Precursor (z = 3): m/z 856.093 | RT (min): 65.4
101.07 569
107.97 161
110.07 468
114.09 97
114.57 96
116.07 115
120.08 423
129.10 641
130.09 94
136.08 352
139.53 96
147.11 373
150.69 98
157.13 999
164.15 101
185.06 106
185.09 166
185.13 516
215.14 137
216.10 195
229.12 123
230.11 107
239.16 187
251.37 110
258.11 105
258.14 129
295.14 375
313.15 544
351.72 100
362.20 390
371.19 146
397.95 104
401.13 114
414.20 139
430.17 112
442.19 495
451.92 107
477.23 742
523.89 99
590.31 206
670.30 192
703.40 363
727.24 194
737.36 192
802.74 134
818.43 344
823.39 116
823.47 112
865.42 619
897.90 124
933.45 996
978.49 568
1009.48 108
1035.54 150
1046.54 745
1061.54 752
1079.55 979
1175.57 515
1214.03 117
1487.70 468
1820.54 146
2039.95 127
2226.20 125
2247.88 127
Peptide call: ALDATHQQLTPSQELDDLIDSQK
Reliability: 0.99
Mods: none; Elemental formula: C108H176N30O42; Monoisotopic mass: 2565.2558 Da; Share of listed intensity explained: 78%; Protein match: Zinc finger protein 281 (ZNF281, Q9Y2X9); Protein positions: 751-773; Neutral mass: 2565.257 Da
Fragment matches:
101.07 immonium Q
110.07 immonium H
129.10 y1-H2O
130.09 y1-NH3
147.11 y1
157.13 a2
185.09 PS internal
185.13 b2
215.14 LT internal
216.10 SQ internal
229.12 LD internal
230.11 y4-H2O^2
258.11 QE internal
258.14 y2-NH3
295.14 PSQ-H2O internal
313.15 PSQ internal
362.20 y3
371.19 b4
414.20 TPSQ internal
442.19 PSQE internal
477.23 y4
590.31 y5
670.30 PSQELD internal
703.40 y6
737.36 b7
818.43 y7
865.42 b8
933.45 y8
978.49 b9
1046.54 y9
1061.54 b10-H2O
1079.55 b10
1175.57 y10
1487.70 y13

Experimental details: In terms of species, the sample is from Homo sapiens. The sample: material: cells; method: Q Exactive LC-MS/MS. Fragmentation technique: HCD.